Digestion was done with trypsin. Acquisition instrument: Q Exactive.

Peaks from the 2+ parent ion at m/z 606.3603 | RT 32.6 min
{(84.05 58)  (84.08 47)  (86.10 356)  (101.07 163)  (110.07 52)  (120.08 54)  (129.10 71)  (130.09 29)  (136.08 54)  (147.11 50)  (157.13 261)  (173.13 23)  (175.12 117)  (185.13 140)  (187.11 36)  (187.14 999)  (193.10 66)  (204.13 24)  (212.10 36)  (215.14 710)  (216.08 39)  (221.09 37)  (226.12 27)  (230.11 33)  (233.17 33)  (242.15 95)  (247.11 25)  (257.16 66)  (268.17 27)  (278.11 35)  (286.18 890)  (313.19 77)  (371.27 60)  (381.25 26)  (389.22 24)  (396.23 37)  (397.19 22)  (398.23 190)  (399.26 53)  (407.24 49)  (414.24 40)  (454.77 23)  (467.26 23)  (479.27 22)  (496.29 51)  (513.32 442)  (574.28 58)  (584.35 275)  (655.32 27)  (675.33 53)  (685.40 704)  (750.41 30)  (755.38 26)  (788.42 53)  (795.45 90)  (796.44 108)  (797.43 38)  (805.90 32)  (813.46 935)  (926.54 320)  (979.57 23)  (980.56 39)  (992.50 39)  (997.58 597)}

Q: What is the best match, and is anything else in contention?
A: TIAIQTAPQIR - 0.99

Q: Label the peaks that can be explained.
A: 84.05 [imm Q-NH3], 86.10 [imm L/I], 101.07 [imm Q], 157.13 [internal-IA-CO], 175.12 [y1], 185.13 [internal-IA], 187.14 [a2], 212.10 [internal-QT-H2O], 215.14 [b2], 226.12 [internal-PQ], 230.11 [internal-QT], 242.15 [internal-IQ], 268.17 [b3-H2O], 286.18 [b3], 313.19 [internal-AIQ], 371.27 [a4], 381.25 [b4-H2O], 398.23 [y7-H2O++], 399.26 [b4], 407.24 [y7++], 414.24 [internal-AIQT], 454.77 [y8-H2O++], 496.29 [y4-NH3], 513.32 [y4], 584.35 [y5], 685.40 [y6], 795.45 [y7-H2O], 813.46 [y7], 926.54 [y8], 979.57 [y9-H2O], 980.56 [y9-NH3], 997.58 [y9]

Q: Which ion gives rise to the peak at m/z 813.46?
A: At m/z 813.46 the ion is y7, which denotes the last 7 residues (QTAPQIR), charge 1+.

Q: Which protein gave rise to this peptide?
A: Toxic anion resistance protein (GPY51_24100, A0A6L9JY63), residues 223 to 233.

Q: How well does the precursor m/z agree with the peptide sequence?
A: The calculated m/z equals 606.3590; accordingly, the error equals +2.2 ppm.

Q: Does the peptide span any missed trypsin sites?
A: No site was missed.